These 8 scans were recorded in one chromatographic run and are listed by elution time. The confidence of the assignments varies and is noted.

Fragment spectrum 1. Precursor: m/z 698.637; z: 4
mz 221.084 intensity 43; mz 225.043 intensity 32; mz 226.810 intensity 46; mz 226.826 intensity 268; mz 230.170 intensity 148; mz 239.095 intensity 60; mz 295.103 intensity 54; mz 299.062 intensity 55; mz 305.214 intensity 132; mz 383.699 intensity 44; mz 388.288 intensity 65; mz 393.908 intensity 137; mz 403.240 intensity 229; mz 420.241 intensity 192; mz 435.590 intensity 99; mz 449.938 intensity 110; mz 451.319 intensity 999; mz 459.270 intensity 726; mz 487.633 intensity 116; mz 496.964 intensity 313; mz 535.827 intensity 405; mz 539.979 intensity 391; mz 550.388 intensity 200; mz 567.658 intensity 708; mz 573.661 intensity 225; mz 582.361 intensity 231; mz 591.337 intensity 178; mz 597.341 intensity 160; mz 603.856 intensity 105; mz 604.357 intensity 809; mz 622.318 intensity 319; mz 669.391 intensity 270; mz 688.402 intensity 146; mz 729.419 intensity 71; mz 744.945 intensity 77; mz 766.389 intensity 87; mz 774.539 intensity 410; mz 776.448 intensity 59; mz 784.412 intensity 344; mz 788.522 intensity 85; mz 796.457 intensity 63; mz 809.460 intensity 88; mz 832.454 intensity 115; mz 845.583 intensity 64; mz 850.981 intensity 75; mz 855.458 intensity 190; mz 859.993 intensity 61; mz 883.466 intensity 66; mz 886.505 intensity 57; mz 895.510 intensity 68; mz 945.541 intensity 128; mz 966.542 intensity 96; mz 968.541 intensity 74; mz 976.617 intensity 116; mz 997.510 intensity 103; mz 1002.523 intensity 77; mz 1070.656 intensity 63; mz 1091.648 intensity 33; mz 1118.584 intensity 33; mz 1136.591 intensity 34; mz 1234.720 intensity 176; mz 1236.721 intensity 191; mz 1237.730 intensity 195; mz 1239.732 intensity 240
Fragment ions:
| m/z | ion |
|---|---|
| 451.319 | y1 |
| 582.361 | y2 |
| 669.391 | y3 |
| 784.412 | y4 |
| 855.458 | y5 |
| 1002.523 | y6 |
| 1070.656 | b4 |
| 535.827 | b4^2+ |
| 604.357 | b5^2+ |
| 403.240 | b5^3+ |
| 435.590 | b6^3+ |
| 688.402 | b7^2+ |
| 459.270 | b7^3+ |
| 744.945 | b8^2+ |
| 496.964 | b8^3+ |
| 809.460 | b9^2+ |
| 539.979 | b9^3+ |
| 859.993 | b10^2+ |
| 573.661 | b10^3+ |
| 895.510 | b11^2+ |
| 597.341 | b11^3+ |
| 850.981 | b10-H2O^2+ |
| 886.505 | b11-H2O^2+ |
| 305.214 | tag ion |
Plausible peptides:
1. [TMTpro]-AFK[TMTpro]DHPAIETAFAN[Deamidated]SMK[TMTpro] (prob. 0.99)

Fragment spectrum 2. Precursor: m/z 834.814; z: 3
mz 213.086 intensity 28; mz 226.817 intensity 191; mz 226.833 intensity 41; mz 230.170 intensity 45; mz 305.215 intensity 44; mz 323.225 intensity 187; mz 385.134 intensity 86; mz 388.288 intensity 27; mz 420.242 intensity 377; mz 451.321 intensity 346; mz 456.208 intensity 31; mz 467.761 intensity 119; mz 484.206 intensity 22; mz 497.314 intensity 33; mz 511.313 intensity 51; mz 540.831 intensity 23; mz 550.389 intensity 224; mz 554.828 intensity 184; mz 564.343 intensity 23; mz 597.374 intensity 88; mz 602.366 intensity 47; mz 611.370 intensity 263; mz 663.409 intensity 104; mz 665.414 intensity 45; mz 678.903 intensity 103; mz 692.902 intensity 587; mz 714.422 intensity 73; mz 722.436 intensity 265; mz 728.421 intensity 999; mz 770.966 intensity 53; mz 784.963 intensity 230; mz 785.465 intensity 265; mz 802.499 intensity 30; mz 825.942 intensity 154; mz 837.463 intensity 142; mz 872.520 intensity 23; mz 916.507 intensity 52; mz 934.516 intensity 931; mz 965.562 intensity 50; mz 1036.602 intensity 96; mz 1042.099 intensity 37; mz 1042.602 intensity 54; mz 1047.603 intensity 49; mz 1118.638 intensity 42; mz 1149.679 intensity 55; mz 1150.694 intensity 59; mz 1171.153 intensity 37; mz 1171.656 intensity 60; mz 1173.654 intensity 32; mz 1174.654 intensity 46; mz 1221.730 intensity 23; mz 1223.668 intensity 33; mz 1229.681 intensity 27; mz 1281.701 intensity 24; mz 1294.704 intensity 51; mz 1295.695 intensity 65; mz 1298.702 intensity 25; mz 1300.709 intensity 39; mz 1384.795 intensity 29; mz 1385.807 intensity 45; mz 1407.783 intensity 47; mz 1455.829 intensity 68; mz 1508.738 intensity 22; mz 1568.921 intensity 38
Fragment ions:
| m/z | ion |
|---|---|
| 451.321 | y1 |
| 550.389 | y2 |
| 1384.795 | y10 |
| 692.902 | y10^2+ |
| 1455.829 | y11 |
| 728.421 | y11^2+ |
| 1568.921 | y12 |
| 784.963 | y12^2+ |
| 934.516 | b6 |
| 1047.603 | b7 |
| 1118.638 | b8 |
| 916.507 | b6-H2O |
| 1281.701 | b10-NH3 |
| 305.215 | tag ion |
| 785.465 | y12^2+ iso1 |
| 1385.807 | y10 iso1 |
Plausible peptides:
1. [TMTpro]-AQTTDIIAPT[Dehydrated]AGIEFHVK[TMTpro] (prob. 0.25)
2. [TMTpro]-AQTTDIIAPTAGIE[Dehydrated]FHVK[TMTpro] (prob. 0.10)
Same sequence; the site is what is uncertain.

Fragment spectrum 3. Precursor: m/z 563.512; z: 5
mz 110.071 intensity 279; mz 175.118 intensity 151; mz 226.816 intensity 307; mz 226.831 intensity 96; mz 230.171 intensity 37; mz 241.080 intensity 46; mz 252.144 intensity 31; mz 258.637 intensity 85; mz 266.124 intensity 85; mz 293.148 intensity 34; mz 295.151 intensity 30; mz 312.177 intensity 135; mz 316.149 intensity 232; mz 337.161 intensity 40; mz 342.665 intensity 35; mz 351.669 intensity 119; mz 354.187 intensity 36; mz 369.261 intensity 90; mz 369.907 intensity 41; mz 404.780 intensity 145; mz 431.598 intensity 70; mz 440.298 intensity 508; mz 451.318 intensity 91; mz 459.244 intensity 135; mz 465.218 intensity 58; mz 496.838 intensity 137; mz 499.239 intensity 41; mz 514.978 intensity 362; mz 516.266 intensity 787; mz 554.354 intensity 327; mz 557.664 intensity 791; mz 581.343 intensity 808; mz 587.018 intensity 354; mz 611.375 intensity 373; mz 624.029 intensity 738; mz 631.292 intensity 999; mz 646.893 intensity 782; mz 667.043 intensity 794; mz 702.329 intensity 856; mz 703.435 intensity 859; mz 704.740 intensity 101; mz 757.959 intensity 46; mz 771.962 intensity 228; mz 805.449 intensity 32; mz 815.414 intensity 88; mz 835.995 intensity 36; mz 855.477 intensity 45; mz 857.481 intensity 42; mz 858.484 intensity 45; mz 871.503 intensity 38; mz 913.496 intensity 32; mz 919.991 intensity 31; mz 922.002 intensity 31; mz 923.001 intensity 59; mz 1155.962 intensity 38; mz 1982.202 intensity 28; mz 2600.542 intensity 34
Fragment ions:
| m/z | ion |
|---|---|
| 175.118 | y1 |
| 312.177 | y2 |
| 459.244 | y3 |
| 516.266 | y4 |
| 258.637 | y4^2+ |
| 631.292 | y5 |
| 316.149 | y5^2+ |
| 702.329 | y6 |
| 351.669 | y6^2+ |
| 815.414 | y7 |
| 369.261 | b1^2+ |
| 404.780 | b2^2+ |
| 440.298 | b3^2+ |
| 496.838 | b4^2+ |
| 554.354 | b5^2+ |
| 611.375 | b6^2+ |
| 646.893 | b7^2+ |
| 703.435 | b8^2+ |
| 771.962 | b9^2+ |
| 514.978 | b9^3+ |
| 835.995 | b10^2+ |
| 557.664 | b10^3+ |
| 871.503 | b11^2+ |
| 581.343 | b11^3+ |
| 624.029 | b12^3+ |
| 667.043 | b13^3+ |
| 704.740 | b14^3+ |
| 295.151 | y2-NH3 |
| 499.239 | y4-NH3 |
| 266.124 | int(HQ) |
| 337.161 | int(HQA) |
| 465.218 | int(HQAQ) |
| 110.071 | Imm-H |
Plausible peptides:
1. [TMTpro]-K[TMTpro]AAIDNAIHQAQELAN[Deamidated]GFHR (prob. 0.90)

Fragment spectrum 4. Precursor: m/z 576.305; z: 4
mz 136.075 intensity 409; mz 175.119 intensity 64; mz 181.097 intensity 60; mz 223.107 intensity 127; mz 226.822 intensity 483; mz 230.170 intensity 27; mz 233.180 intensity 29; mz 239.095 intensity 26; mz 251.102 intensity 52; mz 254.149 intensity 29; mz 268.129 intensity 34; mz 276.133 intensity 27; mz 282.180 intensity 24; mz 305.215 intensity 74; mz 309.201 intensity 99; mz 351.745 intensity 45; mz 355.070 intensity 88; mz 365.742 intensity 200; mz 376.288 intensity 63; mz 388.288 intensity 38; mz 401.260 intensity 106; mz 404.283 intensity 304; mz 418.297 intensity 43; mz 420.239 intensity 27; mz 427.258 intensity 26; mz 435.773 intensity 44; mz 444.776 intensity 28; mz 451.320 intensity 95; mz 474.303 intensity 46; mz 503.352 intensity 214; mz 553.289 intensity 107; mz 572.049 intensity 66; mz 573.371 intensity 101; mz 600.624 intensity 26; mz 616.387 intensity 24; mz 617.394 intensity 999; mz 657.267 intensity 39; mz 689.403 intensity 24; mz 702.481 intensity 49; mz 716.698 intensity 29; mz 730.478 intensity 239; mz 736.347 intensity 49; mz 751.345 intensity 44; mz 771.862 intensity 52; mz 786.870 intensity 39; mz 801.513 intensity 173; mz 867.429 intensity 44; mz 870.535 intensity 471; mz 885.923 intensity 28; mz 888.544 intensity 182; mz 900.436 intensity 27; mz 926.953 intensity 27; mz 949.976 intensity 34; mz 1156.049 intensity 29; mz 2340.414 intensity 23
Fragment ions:
| m/z | ion |
|---|---|
| 175.119 | y1 |
| 474.303 | y4 |
| 573.371 | y5 |
| 751.345 | y13^2+ |
| 786.870 | y14^2+ |
| 900.436 | y16^2+ |
| 949.976 | y17^2+ |
| 404.283 | b1 |
| 503.352 | b2 |
| 617.394 | b3 |
| 730.478 | b4 |
| 801.513 | b5 |
| 888.544 | b6 |
| 870.535 | b6-H2O |
| 376.288 | a1 |
| 702.481 | a4 |
| 572.049 | precursor-NH3^4+ |
| 223.107 | int(SY-CO) |
| 251.102 | int(SY) |
| 136.075 | Imm-Y |
| 305.215 | tag ion |
Plausible peptides:
1. [TMTpro]-VVNIASYQVSPNDVVSIR and a calcium ion in place of two protons (+37.947 Da), position not fixed by the fragments (prob. 0.90)

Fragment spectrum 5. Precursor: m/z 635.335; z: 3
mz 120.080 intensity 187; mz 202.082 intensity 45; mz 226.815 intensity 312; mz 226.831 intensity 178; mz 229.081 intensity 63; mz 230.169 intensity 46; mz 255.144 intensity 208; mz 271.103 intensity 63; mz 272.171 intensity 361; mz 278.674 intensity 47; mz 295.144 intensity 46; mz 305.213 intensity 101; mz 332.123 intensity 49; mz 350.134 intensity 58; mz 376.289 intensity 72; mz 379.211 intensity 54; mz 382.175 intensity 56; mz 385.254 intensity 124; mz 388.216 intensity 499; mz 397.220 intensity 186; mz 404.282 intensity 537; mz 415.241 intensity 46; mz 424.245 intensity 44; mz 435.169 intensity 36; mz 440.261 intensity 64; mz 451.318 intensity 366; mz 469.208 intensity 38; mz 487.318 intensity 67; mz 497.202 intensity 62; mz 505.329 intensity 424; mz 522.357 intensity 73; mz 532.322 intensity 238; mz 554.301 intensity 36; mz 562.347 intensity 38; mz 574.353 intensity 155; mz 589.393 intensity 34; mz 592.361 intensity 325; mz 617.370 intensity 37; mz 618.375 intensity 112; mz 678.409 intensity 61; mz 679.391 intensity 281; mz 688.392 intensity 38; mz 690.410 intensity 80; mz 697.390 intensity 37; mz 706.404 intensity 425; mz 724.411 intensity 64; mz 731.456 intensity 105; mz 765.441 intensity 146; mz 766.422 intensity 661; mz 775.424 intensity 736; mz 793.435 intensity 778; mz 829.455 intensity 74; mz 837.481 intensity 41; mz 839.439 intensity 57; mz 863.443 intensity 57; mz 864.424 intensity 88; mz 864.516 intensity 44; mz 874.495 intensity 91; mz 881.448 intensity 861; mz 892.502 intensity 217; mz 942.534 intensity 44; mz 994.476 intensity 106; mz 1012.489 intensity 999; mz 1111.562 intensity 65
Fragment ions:
| m/z | ion |
|---|---|
| 272.171 | y2 |
| 385.254 | y3 |
| 532.322 | y4 |
| 679.391 | y5 |
| 766.422 | y6 |
| 881.448 | y7 |
| 1012.489 | y8 |
| 1111.562 | y9 |
| 404.282 | b1 |
| 505.329 | b2 |
| 592.361 | b3 |
| 706.404 | b4 |
| 793.435 | b5 |
| 892.502 | b6 |
| 255.144 | y2-NH3 |
| 863.443 | y7-H2O |
| 864.424 | y7-NH3 |
| 994.476 | y8-H2O |
| 487.318 | b2-H2O |
| 574.353 | b3-H2O |
| 688.392 | b4-H2O |
| 775.424 | b5-H2O |
| 874.495 | b6-H2O |
| 376.289 | a1 |
| 678.409 | a4 |
| 765.441 | a5 |
| 202.082 | int(SN) |
| 295.144 | int(FF) |
| 332.123 | int(N[Deamidated]SF-H2O) |
| 350.134 | int(N[Deamidated]SF) |
| 382.175 | int(SFF) |
| 497.202 | int(N[Deamidated]SFF) |
| 120.080 | Imm-F |
| 305.213 | tag ion |
Plausible peptides:
1. [TMTpro]-VTSNSVMN[Deamidated]SFFIPR (prob. 0.99)

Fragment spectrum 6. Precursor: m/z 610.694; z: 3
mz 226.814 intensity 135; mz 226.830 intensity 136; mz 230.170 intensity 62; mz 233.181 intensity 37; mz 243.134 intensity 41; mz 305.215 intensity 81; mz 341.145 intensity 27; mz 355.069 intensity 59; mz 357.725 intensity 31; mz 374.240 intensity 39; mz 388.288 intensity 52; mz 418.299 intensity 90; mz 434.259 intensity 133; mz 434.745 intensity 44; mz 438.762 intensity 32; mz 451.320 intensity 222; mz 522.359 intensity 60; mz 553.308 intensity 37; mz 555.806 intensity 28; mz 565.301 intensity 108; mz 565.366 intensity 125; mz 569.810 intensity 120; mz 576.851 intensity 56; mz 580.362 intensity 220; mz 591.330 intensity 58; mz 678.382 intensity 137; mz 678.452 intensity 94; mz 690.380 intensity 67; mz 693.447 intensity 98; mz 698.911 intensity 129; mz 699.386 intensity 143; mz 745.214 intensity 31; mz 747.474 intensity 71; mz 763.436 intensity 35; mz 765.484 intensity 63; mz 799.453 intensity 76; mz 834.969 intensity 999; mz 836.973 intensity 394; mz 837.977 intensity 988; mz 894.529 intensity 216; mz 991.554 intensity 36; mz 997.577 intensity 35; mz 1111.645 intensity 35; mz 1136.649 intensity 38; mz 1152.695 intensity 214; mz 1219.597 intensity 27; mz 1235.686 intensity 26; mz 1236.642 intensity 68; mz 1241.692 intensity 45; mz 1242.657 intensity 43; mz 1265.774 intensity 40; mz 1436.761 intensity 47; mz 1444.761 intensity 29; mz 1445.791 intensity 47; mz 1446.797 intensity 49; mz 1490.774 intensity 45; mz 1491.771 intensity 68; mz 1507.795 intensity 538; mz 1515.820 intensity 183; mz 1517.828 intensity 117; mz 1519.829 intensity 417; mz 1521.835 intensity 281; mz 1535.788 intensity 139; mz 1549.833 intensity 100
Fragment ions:
| m/z | ion |
|---|---|
| 451.320 | y1 |
| 522.359 | y2 |
| 1152.695 | y8 |
| 576.851 | y8^2+ |
| 1265.774 | y9 |
| 698.911 | y10^2+ |
| 434.259 | b1 |
| 565.301 | b2 |
| 678.382 | b3 |
| 305.215 | tag ion |
Plausible peptides:
1. [TMTpro]-EMLPVLEAVAK[TMTpro] plus a sodium ion in place of a proton (+21.982 Da), site not determined (prob. 0.35)

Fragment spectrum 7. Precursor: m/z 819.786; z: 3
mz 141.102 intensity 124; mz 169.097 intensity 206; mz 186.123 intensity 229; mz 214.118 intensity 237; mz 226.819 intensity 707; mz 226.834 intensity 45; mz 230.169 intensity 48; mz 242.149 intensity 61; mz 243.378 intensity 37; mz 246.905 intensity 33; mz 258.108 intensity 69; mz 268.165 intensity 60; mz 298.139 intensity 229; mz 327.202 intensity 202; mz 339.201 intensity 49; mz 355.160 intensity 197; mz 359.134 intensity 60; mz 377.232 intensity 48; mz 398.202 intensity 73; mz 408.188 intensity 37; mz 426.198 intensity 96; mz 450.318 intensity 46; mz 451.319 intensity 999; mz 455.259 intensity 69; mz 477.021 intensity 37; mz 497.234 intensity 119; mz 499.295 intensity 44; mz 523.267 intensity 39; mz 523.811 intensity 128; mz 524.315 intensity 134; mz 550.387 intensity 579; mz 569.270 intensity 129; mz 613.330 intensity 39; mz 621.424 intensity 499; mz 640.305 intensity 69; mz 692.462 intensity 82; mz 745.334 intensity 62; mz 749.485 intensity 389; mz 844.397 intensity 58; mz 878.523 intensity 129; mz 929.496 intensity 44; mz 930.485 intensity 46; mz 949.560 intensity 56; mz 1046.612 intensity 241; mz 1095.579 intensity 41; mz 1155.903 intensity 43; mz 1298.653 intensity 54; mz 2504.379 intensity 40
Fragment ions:
| m/z | ion |
|---|---|
| 451.319 | y1 |
| 550.387 | y2 |
| 621.424 | y3 |
| 692.462 | y4 |
| 749.485 | y5 |
| 878.523 | y6 |
| 949.560 | y7 |
| 1046.612 | y8 |
| 523.811 | y8^2+ |
| 214.118 | b2 |
| 327.202 | b3 |
| 455.259 | b4 |
| 1298.653 | b12 |
| 186.123 | a2 |
| 141.102 | int(PA-CO) |
| 169.097 | int(PA) |
| 242.149 | int(LQ) |
| 258.108 | int(AEG) |
| 268.165 | int(PIG) |
| 298.139 | int(PAE) |
| 339.201 | int(LQP) |
| 355.160 | int(PAEG) |
| 359.134 | int(GWD) |
| 426.198 | int(PAEGA) |
| 497.234 | int(PAEGAA) |
| 569.270 | int(PIGWD) |
| 640.305 | int(PIGWDA) |
| 524.315 | y8^2+ iso1 |
Plausible peptides:
1. NVLQPIGWDAFGLPAEGAAVK[TMTpro] (prob. 0.99)

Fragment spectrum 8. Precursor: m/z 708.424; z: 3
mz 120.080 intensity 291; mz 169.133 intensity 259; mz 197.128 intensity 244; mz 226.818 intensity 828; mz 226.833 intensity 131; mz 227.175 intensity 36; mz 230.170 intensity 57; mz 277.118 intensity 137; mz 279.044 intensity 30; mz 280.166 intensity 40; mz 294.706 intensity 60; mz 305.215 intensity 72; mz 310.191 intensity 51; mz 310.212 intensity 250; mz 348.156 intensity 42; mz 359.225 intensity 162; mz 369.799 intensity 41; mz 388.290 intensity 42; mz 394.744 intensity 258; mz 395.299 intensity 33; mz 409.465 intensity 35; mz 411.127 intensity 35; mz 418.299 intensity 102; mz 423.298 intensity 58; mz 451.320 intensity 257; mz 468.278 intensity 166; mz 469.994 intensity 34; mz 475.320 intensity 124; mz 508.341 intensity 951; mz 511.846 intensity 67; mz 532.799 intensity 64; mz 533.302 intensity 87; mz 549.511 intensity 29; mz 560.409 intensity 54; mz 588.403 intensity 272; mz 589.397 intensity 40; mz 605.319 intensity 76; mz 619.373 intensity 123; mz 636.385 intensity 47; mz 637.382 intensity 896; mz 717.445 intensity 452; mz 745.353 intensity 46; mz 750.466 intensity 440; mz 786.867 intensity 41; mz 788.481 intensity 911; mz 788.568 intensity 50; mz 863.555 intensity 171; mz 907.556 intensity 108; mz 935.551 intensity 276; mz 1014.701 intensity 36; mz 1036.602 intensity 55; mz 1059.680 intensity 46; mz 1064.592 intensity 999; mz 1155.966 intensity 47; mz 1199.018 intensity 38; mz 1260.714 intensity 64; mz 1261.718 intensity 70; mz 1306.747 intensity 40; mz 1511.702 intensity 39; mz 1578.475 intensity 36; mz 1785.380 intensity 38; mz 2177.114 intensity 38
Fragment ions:
| m/z | ion |
|---|---|
| 451.320 | y1 |
| 508.341 | y2 |
| 637.382 | y3 |
| 750.466 | y4 |
| 863.555 | y5 |
| 1059.680 | y7 |
| 418.299 | b1 |
| 475.320 | b2 |
| 588.403 | b3 |
| 717.445 | b4 |
| 788.481 | b5 |
| 935.551 | b6 |
| 1064.592 | b7 |
| 1260.714 | b9 |
| 619.373 | y3-H2O |
| 310.191 | y3-H2O^2+ |
| 560.409 | a3 |
| 907.556 | a6 |
| 1036.602 | a7 |
| 169.133 | int(PV-CO) |
| 197.128 | int(PV) |
| 227.175 | int(LI) |
| 277.118 | int(FE) |
| 310.212 | int(PVL) |
| 348.156 | int(Q[Deamidated]AF) |
| 423.298 | int(PVLI) |
| 120.080 | Imm-F |
| 305.215 | tag ion |
| 1261.718 | b9 iso1 |
Plausible peptides:
1. [TMTpro]-LGIQ[Deamidated]AFEPVLIEGK[TMTpro] (prob. 0.99)

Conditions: Cleaved with trypsin. Measured on Orbitrap Fusion Lumos.